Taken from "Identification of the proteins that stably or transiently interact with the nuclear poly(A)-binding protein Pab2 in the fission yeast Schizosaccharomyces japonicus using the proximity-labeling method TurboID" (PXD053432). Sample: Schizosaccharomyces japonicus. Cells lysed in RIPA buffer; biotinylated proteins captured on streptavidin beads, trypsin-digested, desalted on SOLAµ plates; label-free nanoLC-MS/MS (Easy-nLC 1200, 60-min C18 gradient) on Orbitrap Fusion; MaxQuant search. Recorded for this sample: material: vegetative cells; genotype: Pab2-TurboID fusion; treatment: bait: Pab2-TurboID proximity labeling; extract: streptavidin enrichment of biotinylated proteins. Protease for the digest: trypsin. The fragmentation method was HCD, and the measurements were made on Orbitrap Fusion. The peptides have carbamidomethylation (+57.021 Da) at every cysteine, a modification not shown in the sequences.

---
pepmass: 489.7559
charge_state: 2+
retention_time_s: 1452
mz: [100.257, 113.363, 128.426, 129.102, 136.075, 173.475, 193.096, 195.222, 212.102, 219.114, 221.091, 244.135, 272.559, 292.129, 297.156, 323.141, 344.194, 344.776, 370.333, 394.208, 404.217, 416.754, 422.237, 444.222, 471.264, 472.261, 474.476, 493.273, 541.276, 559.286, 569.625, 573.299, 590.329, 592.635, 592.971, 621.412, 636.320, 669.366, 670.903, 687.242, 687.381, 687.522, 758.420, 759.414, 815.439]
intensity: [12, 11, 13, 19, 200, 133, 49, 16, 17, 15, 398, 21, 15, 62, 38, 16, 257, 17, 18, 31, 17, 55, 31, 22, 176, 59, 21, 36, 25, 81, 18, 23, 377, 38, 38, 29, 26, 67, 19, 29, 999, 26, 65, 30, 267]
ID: YGAPPAQFK (confidence 99%)
PTMs: none | Elemental formula: C47H67N11O12 | Mass error: +0.2 ppm | Share of listed intensity explained: 74% | Bond coverage: 6 of 8 | Precursor neutral mass: 977.497 Da
Annotated peaks: 422.237 -> y3, 493.273 -> y4, 590.329 -> y5, 687.381 -> y6, 344.194 -> y6 2+, 758.420 -> y7, 815.439 -> y8, 221.091 -> b2, 292.129 -> b3, 129.102 -> y1-H2O, 573.299 -> y5-NH3, 193.096 -> a2, 297.156 -> int. PAQ, 394.208 -> int. PPAQ, 444.222 -> int. PAQF, 541.276 -> int. PPAQF, 136.075 -> Imm-Y